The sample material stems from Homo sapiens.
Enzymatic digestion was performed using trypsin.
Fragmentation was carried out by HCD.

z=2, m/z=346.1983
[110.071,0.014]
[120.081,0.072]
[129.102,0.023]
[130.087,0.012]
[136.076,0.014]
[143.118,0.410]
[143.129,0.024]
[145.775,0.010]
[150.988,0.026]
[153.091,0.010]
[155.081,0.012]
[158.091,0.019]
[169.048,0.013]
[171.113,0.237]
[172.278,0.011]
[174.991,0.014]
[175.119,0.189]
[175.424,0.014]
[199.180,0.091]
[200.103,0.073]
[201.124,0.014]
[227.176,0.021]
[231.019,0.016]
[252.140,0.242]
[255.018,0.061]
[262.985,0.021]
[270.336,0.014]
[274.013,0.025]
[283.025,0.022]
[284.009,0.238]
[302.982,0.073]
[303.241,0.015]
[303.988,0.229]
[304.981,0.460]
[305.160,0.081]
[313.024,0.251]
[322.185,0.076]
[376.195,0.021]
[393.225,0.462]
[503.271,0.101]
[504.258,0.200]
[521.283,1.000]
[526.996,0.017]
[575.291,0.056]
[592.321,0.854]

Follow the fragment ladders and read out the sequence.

A neutral mass of 690.382 Da follows from the precursor at m/z 346.1983 with charge 2+.

y ladder, read from the C-terminal end, beginning with water plus a proton (19.018):
y1 175.119: +156.101 = R
y2 322.185: +147.066 = F
y3 393.225: +71.040 = A
y4 521.283: +128.058 = Q
y5 592.321: +71.038 = A
How far from the last y ion to MH+? 99.07 = V

matched_peptide = VAQAFR; calculated_mass = 690.381 Da.

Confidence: 0.99
Interpreted peaks: 120.081 -> immonium F; 143.118 -> a2; 158.091 -> y1-NH3; 171.113 -> b2; 175.119 -> y1; 200.103 -> int(AQ); 305.160 -> y2-NH3; 322.185 -> y2; 376.195 -> y3-NH3; 393.225 -> y3; 503.271 -> y4-H2O; 504.258 -> y4-NH3; 521.283 -> y4; 575.291 -> y5-NH3; 592.321 -> y5